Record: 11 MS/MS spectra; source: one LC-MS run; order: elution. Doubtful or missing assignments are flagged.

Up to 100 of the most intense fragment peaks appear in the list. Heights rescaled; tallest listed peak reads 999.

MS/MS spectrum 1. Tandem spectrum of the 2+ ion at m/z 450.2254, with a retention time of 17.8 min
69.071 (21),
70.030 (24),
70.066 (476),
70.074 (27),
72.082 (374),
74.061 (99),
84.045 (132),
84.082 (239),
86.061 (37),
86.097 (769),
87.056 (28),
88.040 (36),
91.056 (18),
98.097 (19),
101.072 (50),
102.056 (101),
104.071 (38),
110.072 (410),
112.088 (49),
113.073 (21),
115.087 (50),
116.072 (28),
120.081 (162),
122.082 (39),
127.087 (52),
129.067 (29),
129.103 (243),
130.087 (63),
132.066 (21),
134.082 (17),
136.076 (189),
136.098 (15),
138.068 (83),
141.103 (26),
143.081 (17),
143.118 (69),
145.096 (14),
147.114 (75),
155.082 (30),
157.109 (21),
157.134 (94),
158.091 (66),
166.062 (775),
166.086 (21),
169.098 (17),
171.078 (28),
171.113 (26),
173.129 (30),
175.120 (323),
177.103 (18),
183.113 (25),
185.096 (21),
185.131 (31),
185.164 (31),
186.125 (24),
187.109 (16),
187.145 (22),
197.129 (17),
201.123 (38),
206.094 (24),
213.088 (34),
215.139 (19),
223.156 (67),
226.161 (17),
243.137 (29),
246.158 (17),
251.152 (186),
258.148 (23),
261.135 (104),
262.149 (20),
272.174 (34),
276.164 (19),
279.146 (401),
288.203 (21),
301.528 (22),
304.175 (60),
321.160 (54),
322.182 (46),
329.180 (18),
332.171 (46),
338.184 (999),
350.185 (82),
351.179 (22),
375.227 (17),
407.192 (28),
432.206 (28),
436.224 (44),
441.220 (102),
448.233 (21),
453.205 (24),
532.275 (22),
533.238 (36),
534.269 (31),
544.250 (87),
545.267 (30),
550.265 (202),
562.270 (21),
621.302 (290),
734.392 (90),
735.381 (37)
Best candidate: [+27.9949]-HLAPDYR
Confidence: 0.85
Other contenders: other, 0.15
Theoretical neutral mass: 898.4297 Da | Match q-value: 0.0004 | Protein: Glycine amidinotransferase, mitochondrial (GATM, P50440)
Peaks accounted for:
mz,ion
70.066,P immonium
86.097,L/I immonium
88.040,D immonium
110.072,H immonium
112.088,R-NH3 immonium
136.076,Y immonium
138.068,a1
141.103,int AP-CO
157.109,y1-H2O
157.134,int LA-CO
158.091,y1-NH3
166.062,b1
169.098,int AP
175.120,y1
185.131,int LA
213.088,int PD
251.152,a2
261.135,b2-H2O
279.146,b2
321.160,y2-NH3
332.171,b3-H2O
338.184,y2
350.185,b3
441.220,parent-H2O²⁺
533.238,y4-NH3
534.269,a5
544.250,b5-H2O
550.265,y4
562.270,b5
621.302,y5
734.392,y6

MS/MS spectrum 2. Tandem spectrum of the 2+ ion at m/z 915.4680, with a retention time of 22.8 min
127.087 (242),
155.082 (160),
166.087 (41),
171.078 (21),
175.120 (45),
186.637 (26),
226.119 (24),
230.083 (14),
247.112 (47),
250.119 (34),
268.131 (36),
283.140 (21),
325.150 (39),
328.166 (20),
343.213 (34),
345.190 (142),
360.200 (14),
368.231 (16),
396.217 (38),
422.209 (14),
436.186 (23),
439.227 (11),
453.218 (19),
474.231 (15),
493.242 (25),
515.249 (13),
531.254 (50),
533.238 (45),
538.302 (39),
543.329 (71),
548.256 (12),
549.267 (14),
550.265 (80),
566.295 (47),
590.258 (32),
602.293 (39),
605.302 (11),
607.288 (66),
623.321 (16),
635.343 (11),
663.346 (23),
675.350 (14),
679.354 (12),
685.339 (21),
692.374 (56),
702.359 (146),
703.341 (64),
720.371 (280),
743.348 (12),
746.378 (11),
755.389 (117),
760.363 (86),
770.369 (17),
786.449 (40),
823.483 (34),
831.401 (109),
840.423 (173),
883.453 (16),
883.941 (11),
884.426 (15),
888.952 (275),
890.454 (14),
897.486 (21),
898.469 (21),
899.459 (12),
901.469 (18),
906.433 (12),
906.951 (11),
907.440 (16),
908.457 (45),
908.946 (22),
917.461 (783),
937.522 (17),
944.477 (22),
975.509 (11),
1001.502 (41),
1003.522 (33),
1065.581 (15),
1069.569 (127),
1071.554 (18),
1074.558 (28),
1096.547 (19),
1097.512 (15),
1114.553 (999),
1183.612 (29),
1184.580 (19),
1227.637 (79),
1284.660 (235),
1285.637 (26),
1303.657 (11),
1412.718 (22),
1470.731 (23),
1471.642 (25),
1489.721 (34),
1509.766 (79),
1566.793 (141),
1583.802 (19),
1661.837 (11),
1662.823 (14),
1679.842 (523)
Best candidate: VM[+15.9949]LGETNPADSK[+27.9949]PGTIR
Confidence: 0.35
Other contenders: VM[+15.9949]LGETNPADS[+27.9949]KPGTIR, 0.05; other, 0.60
The fragments leave the site open.
Peaks accounted for (first sequence):
mz,ion
175.120,y1
247.112,b2
360.200,b3
543.329,y5
743.348,b7-H2O
786.449,y7
901.469,y8
906.951,parent-NH3²⁺
1069.569,y10
1183.612,y11
1284.660,y12
1470.731,y14
1566.793,y15-NH3
1583.802,y15

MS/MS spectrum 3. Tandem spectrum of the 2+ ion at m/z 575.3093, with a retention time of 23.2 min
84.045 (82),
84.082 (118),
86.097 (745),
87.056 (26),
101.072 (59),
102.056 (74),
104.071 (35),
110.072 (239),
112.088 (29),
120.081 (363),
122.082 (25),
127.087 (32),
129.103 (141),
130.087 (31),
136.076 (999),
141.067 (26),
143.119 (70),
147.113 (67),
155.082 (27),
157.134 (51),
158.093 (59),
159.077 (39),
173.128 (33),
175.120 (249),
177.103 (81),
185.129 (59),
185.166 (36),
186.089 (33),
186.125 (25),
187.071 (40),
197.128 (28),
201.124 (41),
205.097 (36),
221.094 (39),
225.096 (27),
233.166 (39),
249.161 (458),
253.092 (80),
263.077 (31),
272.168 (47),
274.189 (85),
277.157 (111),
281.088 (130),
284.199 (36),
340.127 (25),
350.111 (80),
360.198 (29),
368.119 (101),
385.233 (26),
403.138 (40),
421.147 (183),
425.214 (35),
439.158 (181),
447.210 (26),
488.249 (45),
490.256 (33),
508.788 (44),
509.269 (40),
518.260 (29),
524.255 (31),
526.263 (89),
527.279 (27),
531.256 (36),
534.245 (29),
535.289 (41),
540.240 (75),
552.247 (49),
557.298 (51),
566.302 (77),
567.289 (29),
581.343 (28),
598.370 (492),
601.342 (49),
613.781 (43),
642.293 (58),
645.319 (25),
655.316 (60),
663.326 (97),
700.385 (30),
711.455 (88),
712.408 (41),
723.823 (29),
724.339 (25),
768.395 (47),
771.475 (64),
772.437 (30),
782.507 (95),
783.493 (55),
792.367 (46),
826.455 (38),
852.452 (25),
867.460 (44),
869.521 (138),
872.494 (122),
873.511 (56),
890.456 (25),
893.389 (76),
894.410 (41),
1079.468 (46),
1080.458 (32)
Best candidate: [+27.9949]-DHSAIPVINR
Confidence: 0.75
Other contenders: other, 0.25
Peaks accounted for:
mz,ion
86.097,L/I immonium
87.056,N immonium
110.072,H immonium
112.088,R-NH3 immonium
158.093,y1-NH3
175.120,y1
253.092,a2
263.077,b2-H2O
281.088,b2
340.127,a3
350.111,b3-H2O
368.119,b3
421.147,b4-H2O
439.158,b4
488.249,b9²⁺
552.247,b5
566.302,parent-H2O²⁺
581.343,y5-NH3
598.370,y5
711.455,y6
869.521,y8

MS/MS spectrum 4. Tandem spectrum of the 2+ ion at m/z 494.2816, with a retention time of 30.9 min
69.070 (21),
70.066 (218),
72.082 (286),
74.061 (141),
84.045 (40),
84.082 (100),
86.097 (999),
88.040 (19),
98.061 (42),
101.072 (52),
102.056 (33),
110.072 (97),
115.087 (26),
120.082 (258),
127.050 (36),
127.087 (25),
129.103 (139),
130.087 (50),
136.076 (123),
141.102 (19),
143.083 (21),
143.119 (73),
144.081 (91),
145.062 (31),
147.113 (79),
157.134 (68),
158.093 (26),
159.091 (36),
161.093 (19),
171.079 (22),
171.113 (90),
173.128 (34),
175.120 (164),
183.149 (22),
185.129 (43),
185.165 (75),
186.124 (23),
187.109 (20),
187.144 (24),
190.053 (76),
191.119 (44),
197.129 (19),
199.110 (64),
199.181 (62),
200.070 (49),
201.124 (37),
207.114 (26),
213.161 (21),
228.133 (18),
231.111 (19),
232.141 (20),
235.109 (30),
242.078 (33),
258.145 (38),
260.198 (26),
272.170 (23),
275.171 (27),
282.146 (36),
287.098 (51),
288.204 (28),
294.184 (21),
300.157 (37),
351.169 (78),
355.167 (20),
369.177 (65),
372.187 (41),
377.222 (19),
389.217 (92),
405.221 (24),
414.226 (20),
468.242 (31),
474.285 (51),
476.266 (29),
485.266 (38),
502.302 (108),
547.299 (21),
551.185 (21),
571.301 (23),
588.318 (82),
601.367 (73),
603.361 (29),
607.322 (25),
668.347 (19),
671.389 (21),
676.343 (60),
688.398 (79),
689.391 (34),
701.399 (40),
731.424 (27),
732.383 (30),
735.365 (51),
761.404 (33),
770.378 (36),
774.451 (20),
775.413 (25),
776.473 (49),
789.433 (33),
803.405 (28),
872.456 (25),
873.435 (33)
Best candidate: [+27.9949]-GLTSVINQK
Confidence: 0.85
Other contenders: other, 0.15
Theoretical neutral mass: 986.5397 Da | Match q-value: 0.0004 | Protein: L-lactate dehydrogenase B chain (LDHB, P07195)
Peaks accounted for:
mz,ion
72.082,V immonium
74.061,T immonium
84.045,Q-NH3 immonium
84.082,K-NH3 immonium
86.097,L/I immonium
101.072,Q immonium
129.103,y1-H2O
130.087,y1-NH3
147.113,y1
171.113,a2
199.110,b2
258.145,y2-NH3
275.171,y2
282.146,b3-H2O
300.157,b3
369.177,b4-H2O
372.187,y3-NH3
389.217,y3
468.242,b5-H2O
485.266,parent-H2O²⁺
502.302,y4
601.367,y5
688.398,y6
789.433,y7

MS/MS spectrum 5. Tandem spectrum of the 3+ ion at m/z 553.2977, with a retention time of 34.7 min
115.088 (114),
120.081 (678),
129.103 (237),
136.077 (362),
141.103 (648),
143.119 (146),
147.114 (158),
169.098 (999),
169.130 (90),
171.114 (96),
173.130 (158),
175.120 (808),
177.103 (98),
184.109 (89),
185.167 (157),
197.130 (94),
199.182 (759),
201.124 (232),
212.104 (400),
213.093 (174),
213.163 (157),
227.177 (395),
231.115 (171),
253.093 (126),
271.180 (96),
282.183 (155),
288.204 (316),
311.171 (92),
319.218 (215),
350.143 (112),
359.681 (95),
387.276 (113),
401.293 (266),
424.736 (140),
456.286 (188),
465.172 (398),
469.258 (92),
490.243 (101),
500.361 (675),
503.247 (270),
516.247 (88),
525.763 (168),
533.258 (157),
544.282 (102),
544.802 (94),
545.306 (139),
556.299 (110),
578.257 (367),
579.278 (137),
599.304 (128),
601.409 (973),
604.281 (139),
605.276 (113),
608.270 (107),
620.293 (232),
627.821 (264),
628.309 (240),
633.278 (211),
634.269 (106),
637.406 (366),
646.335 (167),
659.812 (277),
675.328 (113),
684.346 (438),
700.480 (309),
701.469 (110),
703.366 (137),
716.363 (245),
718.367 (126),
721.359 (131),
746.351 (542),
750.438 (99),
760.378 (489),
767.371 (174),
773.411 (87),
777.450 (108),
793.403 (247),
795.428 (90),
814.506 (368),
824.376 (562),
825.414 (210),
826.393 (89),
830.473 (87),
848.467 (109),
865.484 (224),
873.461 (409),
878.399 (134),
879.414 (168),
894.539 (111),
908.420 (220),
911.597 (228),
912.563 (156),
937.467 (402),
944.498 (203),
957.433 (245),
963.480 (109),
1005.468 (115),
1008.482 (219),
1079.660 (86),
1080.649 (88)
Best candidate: not identified

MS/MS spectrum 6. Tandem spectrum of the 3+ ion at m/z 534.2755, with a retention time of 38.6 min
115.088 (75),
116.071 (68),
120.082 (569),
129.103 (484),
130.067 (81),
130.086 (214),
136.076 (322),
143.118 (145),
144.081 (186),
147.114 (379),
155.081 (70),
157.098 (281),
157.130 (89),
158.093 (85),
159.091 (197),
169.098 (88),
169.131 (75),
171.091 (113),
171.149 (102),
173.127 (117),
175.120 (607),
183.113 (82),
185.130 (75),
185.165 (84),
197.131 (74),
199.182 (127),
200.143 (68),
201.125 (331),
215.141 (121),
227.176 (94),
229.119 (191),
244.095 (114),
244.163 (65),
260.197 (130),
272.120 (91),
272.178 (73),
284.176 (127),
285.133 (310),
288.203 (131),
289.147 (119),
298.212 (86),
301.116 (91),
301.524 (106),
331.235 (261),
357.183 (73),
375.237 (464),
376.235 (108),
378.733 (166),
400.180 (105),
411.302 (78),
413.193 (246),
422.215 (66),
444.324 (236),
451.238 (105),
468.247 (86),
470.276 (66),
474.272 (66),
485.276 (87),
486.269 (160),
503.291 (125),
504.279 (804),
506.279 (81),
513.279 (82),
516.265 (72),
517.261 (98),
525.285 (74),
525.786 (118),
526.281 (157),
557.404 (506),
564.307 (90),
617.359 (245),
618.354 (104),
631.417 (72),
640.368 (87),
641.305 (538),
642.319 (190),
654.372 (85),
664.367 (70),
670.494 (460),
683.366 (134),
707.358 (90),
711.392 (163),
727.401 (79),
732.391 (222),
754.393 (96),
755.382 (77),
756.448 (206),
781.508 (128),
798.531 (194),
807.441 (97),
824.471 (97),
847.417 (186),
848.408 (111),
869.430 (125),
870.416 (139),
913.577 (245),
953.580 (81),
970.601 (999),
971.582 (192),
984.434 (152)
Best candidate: FHQLDIDDLQ[+0.9840]SIR
Confidence: 0.98
Theoretical neutral mass: 1599.7893 Da | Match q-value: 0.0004
Peaks accounted for:
mz,ion
120.082,F immonium
158.093,y1-NH3
175.120,y1
285.133,b2
288.203,y2
375.237,y3
413.193,b3
486.269,y4-H2O
504.279,y4
526.281,b4
617.359,y5
641.305,b5
732.391,y6
754.393,b6
847.417,y7
869.430,b7
984.434,b8

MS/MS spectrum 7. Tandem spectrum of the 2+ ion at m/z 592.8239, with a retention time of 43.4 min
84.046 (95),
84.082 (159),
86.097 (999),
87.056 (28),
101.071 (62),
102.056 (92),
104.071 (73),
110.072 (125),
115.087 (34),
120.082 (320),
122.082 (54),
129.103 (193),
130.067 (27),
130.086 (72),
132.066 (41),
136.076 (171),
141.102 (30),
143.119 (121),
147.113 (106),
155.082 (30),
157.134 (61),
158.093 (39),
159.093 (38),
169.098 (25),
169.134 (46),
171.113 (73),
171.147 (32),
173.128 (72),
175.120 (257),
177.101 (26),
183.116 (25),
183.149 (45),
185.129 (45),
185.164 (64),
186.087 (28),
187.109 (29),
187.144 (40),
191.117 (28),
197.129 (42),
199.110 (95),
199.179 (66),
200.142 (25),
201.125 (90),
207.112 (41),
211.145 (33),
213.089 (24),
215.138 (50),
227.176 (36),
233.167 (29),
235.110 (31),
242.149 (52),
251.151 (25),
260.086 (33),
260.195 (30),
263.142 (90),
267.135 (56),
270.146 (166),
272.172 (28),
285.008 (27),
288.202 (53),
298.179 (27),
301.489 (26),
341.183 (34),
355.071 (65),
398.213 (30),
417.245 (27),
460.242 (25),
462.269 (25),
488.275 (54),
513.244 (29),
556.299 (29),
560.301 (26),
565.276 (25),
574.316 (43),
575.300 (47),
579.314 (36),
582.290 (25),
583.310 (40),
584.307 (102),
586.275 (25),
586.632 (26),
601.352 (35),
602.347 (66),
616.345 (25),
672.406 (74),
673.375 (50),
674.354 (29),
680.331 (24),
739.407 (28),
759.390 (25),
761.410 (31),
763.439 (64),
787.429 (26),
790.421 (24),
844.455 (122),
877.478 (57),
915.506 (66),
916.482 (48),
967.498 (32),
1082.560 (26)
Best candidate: [+27.9949]-GLAAGDAIAEIR
Confidence: 0.80
Other contenders: other, 0.20
Peaks accounted for:
mz,ion
84.046,E-H2O immonium
86.097,L/I immonium
102.056,E immonium
158.093,y1-NH3
171.113,a2
175.120,y1
199.110,b2
242.149,a3
270.146,b3
288.202,y2
341.183,b4
417.245,y3
488.275,y4
584.307,parent-NH3²⁺
672.406,y6
787.429,y7
844.455,y8
915.506,y9

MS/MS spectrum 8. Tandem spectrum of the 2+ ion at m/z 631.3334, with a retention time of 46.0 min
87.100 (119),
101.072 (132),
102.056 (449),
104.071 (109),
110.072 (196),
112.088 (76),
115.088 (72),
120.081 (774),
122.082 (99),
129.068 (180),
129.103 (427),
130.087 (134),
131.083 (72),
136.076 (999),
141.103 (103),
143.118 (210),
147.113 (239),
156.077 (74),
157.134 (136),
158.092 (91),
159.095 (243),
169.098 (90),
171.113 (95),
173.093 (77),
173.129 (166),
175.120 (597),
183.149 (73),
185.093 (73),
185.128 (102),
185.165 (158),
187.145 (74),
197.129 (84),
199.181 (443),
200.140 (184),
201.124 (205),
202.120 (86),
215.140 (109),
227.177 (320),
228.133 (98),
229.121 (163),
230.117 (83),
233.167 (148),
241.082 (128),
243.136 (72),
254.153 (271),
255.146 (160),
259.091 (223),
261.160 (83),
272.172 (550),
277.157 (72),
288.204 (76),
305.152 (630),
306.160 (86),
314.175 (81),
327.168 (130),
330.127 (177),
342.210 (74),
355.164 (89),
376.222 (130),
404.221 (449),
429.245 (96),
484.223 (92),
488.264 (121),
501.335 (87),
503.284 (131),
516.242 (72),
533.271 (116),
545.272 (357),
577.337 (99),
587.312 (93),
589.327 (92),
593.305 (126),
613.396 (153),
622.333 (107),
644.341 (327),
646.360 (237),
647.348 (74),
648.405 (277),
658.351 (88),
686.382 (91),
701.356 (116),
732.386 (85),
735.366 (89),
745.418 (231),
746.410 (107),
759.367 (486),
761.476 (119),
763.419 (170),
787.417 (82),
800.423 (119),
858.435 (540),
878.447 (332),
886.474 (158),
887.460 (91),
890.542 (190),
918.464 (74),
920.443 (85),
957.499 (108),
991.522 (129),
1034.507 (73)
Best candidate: [+27.9949]-IYVVDVGSEPR
Confidence: 0.90
Theoretical neutral mass: 1260.6350 Da | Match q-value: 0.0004 | Protein: Methanethiol oxidase (SELENBP1, Q13228)
Peaks accounted for:
mz,ion
102.056,E immonium
112.088,R-NH3 immonium
136.076,Y immonium
158.092,y1-NH3
175.120,y1
255.146,y2-NH3
272.172,y2
277.157,a2
305.152,b2
314.175,int VVD
376.222,a3
404.221,b3
503.284,b4
545.272,y5
644.341,y6
759.367,y7
858.435,y8
957.499,y9

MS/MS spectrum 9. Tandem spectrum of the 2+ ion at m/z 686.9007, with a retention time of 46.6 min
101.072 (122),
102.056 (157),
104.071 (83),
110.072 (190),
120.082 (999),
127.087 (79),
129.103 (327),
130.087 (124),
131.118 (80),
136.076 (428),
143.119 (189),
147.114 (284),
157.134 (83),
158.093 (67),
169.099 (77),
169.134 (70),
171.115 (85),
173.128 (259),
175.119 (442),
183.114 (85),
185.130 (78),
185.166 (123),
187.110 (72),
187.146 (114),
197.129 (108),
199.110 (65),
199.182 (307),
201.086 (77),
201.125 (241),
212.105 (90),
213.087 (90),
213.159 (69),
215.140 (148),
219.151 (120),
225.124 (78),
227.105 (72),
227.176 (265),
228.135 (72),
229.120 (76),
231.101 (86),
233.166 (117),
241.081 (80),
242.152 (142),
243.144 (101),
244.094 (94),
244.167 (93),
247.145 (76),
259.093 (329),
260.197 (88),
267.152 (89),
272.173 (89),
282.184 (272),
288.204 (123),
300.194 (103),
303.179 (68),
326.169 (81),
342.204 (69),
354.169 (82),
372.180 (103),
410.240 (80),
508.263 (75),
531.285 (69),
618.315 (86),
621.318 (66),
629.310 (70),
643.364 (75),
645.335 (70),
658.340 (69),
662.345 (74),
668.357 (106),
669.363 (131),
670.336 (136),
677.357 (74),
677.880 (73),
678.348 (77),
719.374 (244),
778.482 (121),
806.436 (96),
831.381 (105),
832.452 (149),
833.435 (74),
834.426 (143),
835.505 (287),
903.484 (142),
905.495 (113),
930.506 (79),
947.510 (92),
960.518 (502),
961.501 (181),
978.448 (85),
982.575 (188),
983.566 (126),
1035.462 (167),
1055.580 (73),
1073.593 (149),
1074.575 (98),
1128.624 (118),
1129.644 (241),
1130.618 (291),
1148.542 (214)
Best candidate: LSVLGAITSVQ[+0.9840]QR
Confidence: 0.85
Other contenders: LSVLGAITSVQQ[+0.9840]R, 0.10
The fragments leave the site open.
Theoretical neutral mass: 1371.7722 Da | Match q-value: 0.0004 | Protein: Eukaryotic peptide chain release factor subunit 1 (ETF1, P62495)
Peaks accounted for (first sequence):
mz,ion
101.072,Q immonium
158.093,y1-NH3
173.128,a2
175.119,y1
183.114,b2-H2O
201.125,b2
242.152,int LGA
282.184,b3-H2O
300.194,b3
303.179,y2
531.285,y4
618.315,y5
677.880,parent-H2O²⁺
719.374,y6
832.452,y7
903.484,y8
960.518,y9
1055.580,y10-H2O
1073.593,y10

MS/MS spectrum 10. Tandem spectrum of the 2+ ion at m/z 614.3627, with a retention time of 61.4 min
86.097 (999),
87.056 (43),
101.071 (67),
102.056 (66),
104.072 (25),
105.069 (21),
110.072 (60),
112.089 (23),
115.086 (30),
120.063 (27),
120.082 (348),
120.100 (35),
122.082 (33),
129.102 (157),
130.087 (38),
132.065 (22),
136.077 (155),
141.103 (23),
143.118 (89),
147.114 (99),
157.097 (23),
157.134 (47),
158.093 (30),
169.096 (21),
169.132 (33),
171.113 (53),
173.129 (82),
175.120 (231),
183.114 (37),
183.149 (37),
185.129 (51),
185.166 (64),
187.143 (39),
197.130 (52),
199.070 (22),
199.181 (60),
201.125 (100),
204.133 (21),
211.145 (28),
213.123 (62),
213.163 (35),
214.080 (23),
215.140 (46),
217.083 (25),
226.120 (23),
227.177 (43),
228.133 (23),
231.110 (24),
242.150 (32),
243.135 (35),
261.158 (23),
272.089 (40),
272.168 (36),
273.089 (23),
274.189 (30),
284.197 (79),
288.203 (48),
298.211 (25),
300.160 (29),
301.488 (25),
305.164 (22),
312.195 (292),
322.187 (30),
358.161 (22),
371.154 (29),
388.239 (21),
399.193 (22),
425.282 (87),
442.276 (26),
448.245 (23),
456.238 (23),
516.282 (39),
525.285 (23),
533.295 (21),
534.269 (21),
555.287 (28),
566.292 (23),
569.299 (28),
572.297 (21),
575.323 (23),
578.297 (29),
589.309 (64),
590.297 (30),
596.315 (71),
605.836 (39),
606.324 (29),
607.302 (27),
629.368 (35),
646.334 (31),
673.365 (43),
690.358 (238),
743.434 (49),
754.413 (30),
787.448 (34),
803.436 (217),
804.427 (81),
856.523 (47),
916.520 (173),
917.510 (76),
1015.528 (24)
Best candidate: [+27.9949]-LAVLITNSNVR
Confidence: 0.85
Other contenders: other, 0.15
Theoretical neutral mass: 1226.6983 Da | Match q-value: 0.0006 | Protein: Galactokinase (GALK1, P51570)
Peaks accounted for:
mz,ion
86.097,L/I immonium
87.056,N immonium
112.089,R-NH3 immonium
143.118,int AV-CO
158.093,y1-NH3
171.113,int AV
175.120,y1
185.129,a2
185.166,int VL-CO
197.130,int IT-H2O
199.181,int LI-CO
213.123,b2
213.163,int VL
215.140,int IT
227.177,int LI
274.189,y2
284.197,a3
312.195,b3
388.239,y3
425.282,b4
589.309,y5
690.358,y6
803.436,y7
916.520,y8

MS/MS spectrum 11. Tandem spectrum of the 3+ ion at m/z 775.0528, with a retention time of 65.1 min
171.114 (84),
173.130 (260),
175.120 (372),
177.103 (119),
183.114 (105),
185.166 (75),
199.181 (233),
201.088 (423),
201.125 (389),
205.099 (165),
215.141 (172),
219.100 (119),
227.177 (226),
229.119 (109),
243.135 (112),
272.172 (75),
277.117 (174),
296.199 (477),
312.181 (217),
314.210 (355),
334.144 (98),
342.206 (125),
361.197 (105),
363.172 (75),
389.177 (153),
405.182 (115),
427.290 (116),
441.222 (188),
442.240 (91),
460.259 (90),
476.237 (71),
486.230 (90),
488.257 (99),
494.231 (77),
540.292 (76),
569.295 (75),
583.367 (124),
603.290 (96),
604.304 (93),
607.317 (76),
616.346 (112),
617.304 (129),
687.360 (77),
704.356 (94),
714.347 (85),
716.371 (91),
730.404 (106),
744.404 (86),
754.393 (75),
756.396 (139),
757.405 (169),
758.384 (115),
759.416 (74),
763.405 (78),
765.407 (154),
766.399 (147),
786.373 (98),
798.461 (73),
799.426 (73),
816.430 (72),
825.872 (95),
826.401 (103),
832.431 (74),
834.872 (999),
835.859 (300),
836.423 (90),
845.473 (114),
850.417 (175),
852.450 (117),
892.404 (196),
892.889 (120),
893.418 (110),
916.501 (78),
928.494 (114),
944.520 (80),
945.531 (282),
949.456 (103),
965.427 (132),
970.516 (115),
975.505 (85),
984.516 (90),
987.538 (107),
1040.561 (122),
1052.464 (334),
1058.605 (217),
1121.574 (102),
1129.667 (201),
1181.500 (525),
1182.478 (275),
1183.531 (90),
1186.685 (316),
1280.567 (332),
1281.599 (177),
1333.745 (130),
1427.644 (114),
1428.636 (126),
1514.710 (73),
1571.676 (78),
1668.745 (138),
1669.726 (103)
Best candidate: ISLLLDPGSFVESDM[+31.9898]FVEHR
Confidence: 0.90
Theoretical neutral mass: 2322.1202 Da | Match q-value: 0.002 | Protein: Propionyl-CoA carboxylase beta chain, mitochondrial (PCCB, P05166)
Peaks accounted for:
mz,ion
173.130,a2
175.120,y1
183.114,b2-H2O
201.125,b2
296.199,b3-H2O
312.181,y2
314.210,b3
342.206,int LLD
427.290,b4
441.222,y3
488.257,int PGSFV
540.292,y4
687.360,y5
825.872,y14-H2O²⁺
834.872,y14²⁺
892.404,y15²⁺
965.427,y7
1052.464,y8
1181.500,y9
1280.567,y10
1427.644,y11
1428.636,y11 isotope
1571.676,y13
1668.745,y14

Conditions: The sample originates from Homo sapiens. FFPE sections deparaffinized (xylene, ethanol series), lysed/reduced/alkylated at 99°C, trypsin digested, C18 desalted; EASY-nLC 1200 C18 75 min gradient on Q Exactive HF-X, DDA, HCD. Proteins were digested with trypsin. The fragments were produced by HCD.